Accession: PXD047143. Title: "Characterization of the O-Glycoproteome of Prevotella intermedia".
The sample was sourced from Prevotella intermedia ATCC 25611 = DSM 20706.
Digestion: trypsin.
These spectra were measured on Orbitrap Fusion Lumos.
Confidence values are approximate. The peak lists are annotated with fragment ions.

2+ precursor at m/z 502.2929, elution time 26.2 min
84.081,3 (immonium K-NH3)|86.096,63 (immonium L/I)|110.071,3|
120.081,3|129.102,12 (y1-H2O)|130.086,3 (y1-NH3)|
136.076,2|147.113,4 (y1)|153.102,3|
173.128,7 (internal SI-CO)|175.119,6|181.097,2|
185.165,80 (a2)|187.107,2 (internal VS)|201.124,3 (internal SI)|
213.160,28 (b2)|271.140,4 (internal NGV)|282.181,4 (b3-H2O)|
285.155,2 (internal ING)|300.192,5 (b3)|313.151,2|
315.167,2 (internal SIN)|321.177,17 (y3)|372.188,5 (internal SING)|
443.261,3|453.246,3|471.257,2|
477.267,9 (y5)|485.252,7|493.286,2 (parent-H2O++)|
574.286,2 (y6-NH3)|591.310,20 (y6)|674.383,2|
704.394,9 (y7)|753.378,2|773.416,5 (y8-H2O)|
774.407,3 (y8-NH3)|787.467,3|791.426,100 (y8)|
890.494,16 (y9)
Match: IVSINGVSSK
Estimated confidence: confident, 99%
Next best: none found
Mods: none | Molecular formula: C43H78N12O15 | Calculated mass: 1002.5710 Da | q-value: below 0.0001 | Neutral mass: 1002.571 Da